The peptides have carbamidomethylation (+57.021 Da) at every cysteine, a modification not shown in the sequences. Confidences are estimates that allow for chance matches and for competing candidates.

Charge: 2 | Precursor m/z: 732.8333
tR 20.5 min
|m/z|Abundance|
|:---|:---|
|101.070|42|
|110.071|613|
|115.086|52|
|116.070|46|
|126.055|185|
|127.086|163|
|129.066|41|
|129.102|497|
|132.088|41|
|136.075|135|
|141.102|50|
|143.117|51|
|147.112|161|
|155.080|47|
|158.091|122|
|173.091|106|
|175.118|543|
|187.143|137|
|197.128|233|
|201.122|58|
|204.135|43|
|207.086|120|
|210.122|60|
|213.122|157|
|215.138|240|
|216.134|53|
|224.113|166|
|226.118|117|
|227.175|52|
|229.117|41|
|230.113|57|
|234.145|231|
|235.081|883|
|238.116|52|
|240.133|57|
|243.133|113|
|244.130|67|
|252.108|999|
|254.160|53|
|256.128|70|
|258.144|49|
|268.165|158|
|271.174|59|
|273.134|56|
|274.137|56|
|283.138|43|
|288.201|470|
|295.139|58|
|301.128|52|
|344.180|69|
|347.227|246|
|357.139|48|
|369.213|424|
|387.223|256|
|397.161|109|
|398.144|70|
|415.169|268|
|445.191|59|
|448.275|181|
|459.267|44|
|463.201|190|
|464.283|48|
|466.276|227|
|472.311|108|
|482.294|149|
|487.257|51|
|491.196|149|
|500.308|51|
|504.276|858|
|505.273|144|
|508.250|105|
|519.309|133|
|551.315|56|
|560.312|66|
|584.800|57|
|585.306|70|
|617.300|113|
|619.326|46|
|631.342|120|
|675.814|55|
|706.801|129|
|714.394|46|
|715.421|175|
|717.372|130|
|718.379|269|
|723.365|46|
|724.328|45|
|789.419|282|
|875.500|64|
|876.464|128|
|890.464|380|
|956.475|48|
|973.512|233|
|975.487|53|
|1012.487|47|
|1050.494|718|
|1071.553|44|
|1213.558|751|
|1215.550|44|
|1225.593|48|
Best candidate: NHYCTASATAAAAR, 99%
Chemical formula: C59H93N21O21S; Calculated mass: 1463.6576 Da; Precursor mass error: -3.8 ppm; Matched intensity: 42%; Bond coverage: 9 of 13; Organism: Homo sapiens; Neutral mass: 1463.652 Da
Fragment annotation: b2 = 252.11, b2-NH3 = 235.08, y12 = 1213.56, y11 = 1050.49, Imm-H = 110.07, y1 = 175.12, y10 = 890.46, y9 = 789.42, y8 = 718.38, b3 = 415.17, a2 = 224.11, Imm-Y = 136.08, y1-NH3 = 158.09, b3-H2O = 397.16, TA internal = 173.09, b3-NH3 = 398.14, y6 = 560.31, ASA internal = 230.11, HY-CO internal = 273.13, y13^2 = 675.81, HY internal = 301.13, TA-H2O internal = 155.08, y5 = 459.27

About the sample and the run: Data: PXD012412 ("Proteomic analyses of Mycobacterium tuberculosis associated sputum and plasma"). The study covers Mycobacterium tuberculosis and Homo sapiens. Sample conditions: extract: FASP tryptic digest. Protease: trypsin. Instrument: Q Exactive, HCD.